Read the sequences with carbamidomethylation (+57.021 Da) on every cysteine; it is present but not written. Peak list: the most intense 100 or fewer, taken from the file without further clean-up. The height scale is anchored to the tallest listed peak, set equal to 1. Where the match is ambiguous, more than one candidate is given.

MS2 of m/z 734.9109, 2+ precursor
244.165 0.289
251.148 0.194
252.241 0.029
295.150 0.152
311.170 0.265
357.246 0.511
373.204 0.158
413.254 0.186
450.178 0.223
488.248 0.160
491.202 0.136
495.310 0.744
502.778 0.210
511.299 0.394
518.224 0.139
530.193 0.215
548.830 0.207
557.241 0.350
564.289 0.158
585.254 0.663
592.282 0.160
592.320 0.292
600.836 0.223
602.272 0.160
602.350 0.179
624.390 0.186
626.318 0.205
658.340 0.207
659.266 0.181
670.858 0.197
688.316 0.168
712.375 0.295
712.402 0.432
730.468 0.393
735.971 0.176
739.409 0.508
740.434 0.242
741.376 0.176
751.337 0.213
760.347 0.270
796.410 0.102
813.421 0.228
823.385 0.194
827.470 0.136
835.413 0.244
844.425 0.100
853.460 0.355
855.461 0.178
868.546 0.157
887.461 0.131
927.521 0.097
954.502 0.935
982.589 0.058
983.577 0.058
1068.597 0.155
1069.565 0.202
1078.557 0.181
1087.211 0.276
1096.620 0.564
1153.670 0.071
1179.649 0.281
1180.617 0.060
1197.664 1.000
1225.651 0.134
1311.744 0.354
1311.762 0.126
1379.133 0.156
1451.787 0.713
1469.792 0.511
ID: SAITNDFLLHLPK
How sure: high
Modified residues: none
Elemental formula: C68H109N17O19
Mass error: -0.9 ppm
Intensity explained: 24%
Bond coverage: 6 of 12
Protein match: Dynein axonemal heavy chain 3 (Dnah3, Q8BW94)
Protein's organism: Mus musculus
Neutral mass: 1467.807 Da
Residues whose order the peaks leave open: S1-I3, F7-H10, P12-K13
Fragment annotation:
ion	m/z
y2	244.17
y3	357.25
b4	373.20
int. FLLH	511.30
b6-NH3	585.25
b6	602.27
b8-H2O	844.43
y8	982.59
y9	1096.62
y10-H2O	1179.65
y10-NH3	1180.62
y10	1197.66
b11	1225.65

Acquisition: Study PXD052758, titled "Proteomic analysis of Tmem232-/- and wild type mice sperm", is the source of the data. Origin (species): Mus musculus. The sample: material: sperm from caudal epididymis; time: 8 weeks old; multiplexed genotypes: Tmem232 knockout and wild type. Protein cleavage by trypsin. Instrument: timsTOF Pro. Fragment peaks have been charge-reduced to 1+ wherever their charge could be determined.